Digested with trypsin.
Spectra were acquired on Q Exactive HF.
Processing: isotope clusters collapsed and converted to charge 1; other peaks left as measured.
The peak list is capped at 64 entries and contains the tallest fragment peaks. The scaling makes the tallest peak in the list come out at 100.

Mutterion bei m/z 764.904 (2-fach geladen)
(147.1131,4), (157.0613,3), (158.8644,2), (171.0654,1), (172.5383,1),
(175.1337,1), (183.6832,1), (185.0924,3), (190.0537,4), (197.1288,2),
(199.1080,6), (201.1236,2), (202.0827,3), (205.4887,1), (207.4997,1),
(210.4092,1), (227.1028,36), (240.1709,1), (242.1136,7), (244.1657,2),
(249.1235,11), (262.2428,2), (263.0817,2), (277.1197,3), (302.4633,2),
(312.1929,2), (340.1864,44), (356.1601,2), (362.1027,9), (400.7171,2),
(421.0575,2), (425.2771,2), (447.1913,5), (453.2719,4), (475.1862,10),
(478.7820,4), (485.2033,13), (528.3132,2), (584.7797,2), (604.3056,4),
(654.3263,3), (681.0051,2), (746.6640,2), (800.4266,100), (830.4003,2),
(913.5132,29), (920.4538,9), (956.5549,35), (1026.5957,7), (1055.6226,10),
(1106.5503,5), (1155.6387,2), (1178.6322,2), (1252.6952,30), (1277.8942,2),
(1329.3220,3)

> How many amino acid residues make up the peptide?
Length: 13 residues.

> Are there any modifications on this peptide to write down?
Modifications to report: none.

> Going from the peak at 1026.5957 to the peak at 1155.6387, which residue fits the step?
The gap comes to 129.0430. The residue that fits is glutamate (E), residue mass 129.0426.

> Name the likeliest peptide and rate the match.
#1 EFPEILPVNQNTK (99%)

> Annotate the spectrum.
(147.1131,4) [y1], (157.0613,3) [unknown], (158.8644,2) [unknown], (171.0654,1) [unknown], (172.5383,1) [unknown],
(175.1337,1) [unknown], (183.6832,1) [unknown], (185.0924,3) [unknown], (190.0537,4) [unknown], (197.1288,2) [internal PV],
(199.1080,6) [internal PE-28], (201.1236,2) [unknown], (202.0827,3) [unknown], (205.4887,1) [unknown], (207.4997,1) [unknown],
(210.4092,1) [unknown], (227.1028,36) [internal PE], (240.1709,1) [unknown], (242.1136,7) [unknown], (244.1657,2) [unknown],
(249.1235,11) [a2], (262.2428,2) [unknown], (263.0817,2) [unknown], (277.1197,3) [b2], (302.4633,2) [unknown],
(312.1929,2) [unknown], (340.1864,44) [internal PEI], (356.1601,2) [b3-18], (362.1027,9) [unknown], (400.7171,2) [y7(2+)],
(421.0575,2) [unknown], (425.2771,2) [unknown], (447.1913,5) [unknown], (453.2719,4) [internal PEIL], (475.1862,10) [unknown],
(478.7820,4) [unknown], (485.2033,13) [b4-18], (528.3132,2) [unknown], (584.7797,2) [unknown], (604.3056,4) [y5],
(654.3263,3) [internal PVNQNT], (681.0051,2) [unknown], (746.6640,2) [unknown], (800.4266,100) [y7], (830.4003,2) [unknown],
(913.5132,29) [y8], (920.4538,9) [unknown], (956.5549,35) [unknown], (1026.5957,7) [y9], (1055.6226,10) [unknown],
(1106.5503,5) [unknown], (1155.6387,2) [y10], (1178.6322,2) [unknown], (1252.6952,30) [y11], (1277.8942,2) [unknown],
(1329.3220,3) [unknown]